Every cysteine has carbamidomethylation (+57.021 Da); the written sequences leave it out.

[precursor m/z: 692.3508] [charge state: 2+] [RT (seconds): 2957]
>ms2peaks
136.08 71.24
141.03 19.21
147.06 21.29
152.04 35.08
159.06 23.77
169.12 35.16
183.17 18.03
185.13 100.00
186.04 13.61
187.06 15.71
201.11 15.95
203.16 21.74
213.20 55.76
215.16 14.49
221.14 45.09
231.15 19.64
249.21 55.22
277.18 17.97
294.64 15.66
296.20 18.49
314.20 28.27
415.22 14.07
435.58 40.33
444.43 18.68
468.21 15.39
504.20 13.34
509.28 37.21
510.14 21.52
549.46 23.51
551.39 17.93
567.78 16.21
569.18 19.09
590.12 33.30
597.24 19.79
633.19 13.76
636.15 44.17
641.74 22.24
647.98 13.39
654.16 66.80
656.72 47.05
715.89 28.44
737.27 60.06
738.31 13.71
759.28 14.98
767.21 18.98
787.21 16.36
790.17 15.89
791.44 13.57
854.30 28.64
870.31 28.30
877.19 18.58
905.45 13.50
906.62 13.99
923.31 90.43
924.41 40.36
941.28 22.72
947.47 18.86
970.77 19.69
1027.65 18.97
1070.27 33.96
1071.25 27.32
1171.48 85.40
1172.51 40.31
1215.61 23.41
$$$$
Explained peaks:
ion	m/z
y1	147.06
y5	636.15
y6	737.27
y7	923.31
y8	1070.27
y9	1171.48
b2	213.20
b3	314.20
b3-H2O	296.20
a2	185.13
immonium W	159.06
y6 M+1	738.31
y7 M+1	924.41
y8 M+1	1071.25
y9 M+1	1172.51
Best match: LVTFWTSCLEK
Estimated confidence: confident, 99%
Precursor error: -2.4 ppm | Explained intensity: 37% | Bond coverage: 6 of 10 | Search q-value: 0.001 | From protein: GATOR1 complex protein DEPDC5 (DEPDC5, O75140) | Position in protein: 1587-1597 | Organism: Homo sapiens | Residues the ladder does not order: L1-V2, S7-E10

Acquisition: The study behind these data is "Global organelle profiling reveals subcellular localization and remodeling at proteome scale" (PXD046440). The study's record names Homo sapiens and Human coronavirus OC43. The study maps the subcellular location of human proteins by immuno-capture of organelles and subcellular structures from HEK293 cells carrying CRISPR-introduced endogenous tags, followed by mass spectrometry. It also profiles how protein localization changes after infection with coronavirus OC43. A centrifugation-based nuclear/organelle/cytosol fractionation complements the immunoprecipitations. The sample: strain: HEK293; material: cells. The proteins had been digested by trypsin. Mass spectrometer: Orbitrap Fusion Lumos. Fragmentation method: HCD. Expect fragment mass errors of up to 0.5 m/z.